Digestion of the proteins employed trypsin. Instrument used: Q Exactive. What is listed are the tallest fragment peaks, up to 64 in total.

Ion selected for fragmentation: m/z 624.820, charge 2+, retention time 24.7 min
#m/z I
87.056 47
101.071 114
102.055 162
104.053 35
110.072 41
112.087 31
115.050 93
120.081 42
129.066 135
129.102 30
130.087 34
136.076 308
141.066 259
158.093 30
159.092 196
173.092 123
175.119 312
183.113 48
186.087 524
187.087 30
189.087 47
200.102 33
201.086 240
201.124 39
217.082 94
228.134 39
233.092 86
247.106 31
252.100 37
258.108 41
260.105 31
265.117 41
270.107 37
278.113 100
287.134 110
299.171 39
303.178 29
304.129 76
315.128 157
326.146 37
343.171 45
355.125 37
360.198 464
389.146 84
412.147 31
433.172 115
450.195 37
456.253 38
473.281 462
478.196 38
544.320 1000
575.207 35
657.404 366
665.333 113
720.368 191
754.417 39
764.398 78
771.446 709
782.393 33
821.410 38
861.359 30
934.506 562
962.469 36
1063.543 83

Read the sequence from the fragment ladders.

The uncharged mass of the precursor at m/z 624.820 (2+) is 1247.625 Da.

y fragments, read from the C-terminus, starting with one water and one proton (19.018):
y1 175.119: +156.101 = R
y2 303.178: +128.059 = Q
y3 360.198: +57.020 = G
y4 473.281: +113.083 = L/I
y5 544.320: +71.039 = A
y6 657.404: +113.084 = L/I
y7 771.446: +114.042 = N
y8 934.506: +163.060 = Y
y9 1063.543: +129.037 = E
MH+ exceeds the last y ion by 185.09, corresponding to a gap that could be A + N, or G + Q

b series, reading in from the N-terminus, initial value a proton (1.007):
b ion 115.050: +114.043 = tentatively N, or G + G
b ion 186.087: +71.037 = A
b ion 315.128: +129.041 = E
b ion 478.196: +163.068 = Y

From these steps alone: <114.043>AEYNLALGQR. L = Leu or Ile.

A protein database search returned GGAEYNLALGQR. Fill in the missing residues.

114.043: GG, 114.043 by calculation
Whole peptide: calculated 1247.626 Da, measured 1247.625.

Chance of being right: 0.99
Peak assignments:
175.119 y1
303.178 y2
360.198 y3
473.281 y4
544.320 y5
657.404 y6
771.446 y7
934.506 y8
1063.543 y9
115.050 b2
186.087 b3
315.128 b4
478.196 b5
343.171 y3-NH3
456.253 y4-NH3
754.417 y7-NH3
575.207 b6-NH3
87.056 a2
158.093 a3
287.134 a4
450.195 a5
129.066 internal GA
173.092 internal AE-CO
201.086 internal AE
228.134 internal NL
258.108 internal GAE
278.113 internal YN
299.171 internal NLA
101.071 immonium Q
102.055 immonium E
112.087 immonium R-NH3
136.076 immonium Y